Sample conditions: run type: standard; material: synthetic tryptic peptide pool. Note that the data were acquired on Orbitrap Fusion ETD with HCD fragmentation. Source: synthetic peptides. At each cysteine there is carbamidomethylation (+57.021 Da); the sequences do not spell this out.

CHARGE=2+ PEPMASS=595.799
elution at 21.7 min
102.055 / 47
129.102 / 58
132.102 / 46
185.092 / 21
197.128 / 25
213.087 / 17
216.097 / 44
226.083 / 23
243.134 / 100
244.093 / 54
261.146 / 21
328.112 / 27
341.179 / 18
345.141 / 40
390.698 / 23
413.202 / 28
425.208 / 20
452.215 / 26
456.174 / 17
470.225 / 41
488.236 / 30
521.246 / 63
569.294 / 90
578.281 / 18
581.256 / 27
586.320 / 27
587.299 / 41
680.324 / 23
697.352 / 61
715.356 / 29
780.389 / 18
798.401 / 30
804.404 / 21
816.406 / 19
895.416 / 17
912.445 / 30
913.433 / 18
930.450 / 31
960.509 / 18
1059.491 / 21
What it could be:
#1 ETKEVQTNEL (confidence 99%)
Formula: C49H83N13O21
Bond coverage: 7 of 9
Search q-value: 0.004
Precursor neutral mass: 1189.583 Da
Peptide ends: one end was not made by the enzyme
Stretches of unproven order: E1-T2, K3-E4
Matched peaks: a1 at 102.055, y1 at 132.102, b2-H2O at 213.087, int TN at 216.097, int NE-H2O at 226.083, y2-H2O at 243.134, int NE at 244.093, y2 at 261.146, b3-H2O at 341.179, int TNE at 345.141, b4-H2O at 470.225, b4 at 488.236, b9-H2O++ at 521.246, b5-H2O at 569.294, b5 at 587.299, b6-H2O at 697.352, b6 at 715.356, b7-H2O at 798.401, b7 at 816.406, b8-H2O at 912.445, b8-NH3 at 913.433, b8 at 930.450, y8 at 960.509, b9 at 1059.491